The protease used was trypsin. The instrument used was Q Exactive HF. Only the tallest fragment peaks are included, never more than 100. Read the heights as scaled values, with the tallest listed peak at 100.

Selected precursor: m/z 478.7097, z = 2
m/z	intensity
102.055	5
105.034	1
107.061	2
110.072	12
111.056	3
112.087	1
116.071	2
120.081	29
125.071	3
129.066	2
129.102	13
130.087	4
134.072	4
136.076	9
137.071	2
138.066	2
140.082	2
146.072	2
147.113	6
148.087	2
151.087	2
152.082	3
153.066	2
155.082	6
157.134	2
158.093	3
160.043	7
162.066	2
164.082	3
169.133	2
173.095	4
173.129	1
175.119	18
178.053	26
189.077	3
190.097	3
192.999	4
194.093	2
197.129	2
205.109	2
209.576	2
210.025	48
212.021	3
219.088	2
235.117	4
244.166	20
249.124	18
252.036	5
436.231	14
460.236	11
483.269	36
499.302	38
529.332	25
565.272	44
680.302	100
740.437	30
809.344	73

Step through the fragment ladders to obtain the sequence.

Neutral mass 955.405 Da (precursor m/z 478.7097, 2+).

y series from the C-terminal end, starting value H2O + H+ (19.018):
y1 175.119: +156.101 = R
y3 436.231: +261.112 = maybe F + N; order not shown
y4 565.272: +129.041 = E
y5 680.302: +115.030 = D
y6 809.344: +129.042 = E
The whole peptide (MH+) lies 147.07 above the last y ion, matching F

From these steps alone: FEDE<261.112>R.

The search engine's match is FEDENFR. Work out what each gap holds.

The gap of 261.112 is NF, calculated 261.111.
Total: 955.404 Da calculated, 955.405 Da from the precursor.

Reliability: 99%
Assigned peaks: y5 (680.302), y6 (809.344), y4 (565.272), F immonium (120.081), a2 (249.124), y1 (175.119), y3 (436.231), E immonium (102.055), y1-NH3 (158.093), R-NH3 immonium (112.087)